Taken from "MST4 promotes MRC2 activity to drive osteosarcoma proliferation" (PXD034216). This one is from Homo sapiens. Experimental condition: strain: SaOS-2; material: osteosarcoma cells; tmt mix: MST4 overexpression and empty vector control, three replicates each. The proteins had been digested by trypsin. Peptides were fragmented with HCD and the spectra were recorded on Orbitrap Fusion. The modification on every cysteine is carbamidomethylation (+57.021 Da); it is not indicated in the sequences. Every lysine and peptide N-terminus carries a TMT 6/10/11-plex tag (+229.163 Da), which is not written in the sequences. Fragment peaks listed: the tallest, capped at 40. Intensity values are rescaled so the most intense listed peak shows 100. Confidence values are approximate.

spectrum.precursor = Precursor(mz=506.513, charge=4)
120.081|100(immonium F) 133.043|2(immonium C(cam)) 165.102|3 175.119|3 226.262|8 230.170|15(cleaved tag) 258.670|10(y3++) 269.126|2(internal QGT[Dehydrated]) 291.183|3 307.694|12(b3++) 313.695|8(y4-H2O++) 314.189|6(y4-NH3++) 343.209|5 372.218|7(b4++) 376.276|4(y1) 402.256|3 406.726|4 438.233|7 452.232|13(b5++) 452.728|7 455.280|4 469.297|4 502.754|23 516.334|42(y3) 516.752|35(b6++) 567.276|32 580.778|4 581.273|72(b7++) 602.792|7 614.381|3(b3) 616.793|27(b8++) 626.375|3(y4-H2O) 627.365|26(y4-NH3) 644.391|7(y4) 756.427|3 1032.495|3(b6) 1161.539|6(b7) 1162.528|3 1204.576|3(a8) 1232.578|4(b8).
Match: RLDECEEAFQGT[Dehydrated]K - very likely
Chemical formula: C81[13C]8H141N21[15N]2O28S
Monoisotopic mass: 2022.0246 Da
Intensity explained: 77%
Cleavages seen: 9 of 12
From protein: Proteasome activator complex subunit 3 (PSME3, P61289)
Residues: 88-100
Protein's organism: Homo sapiens
Measured neutral mass: 2022.023 Da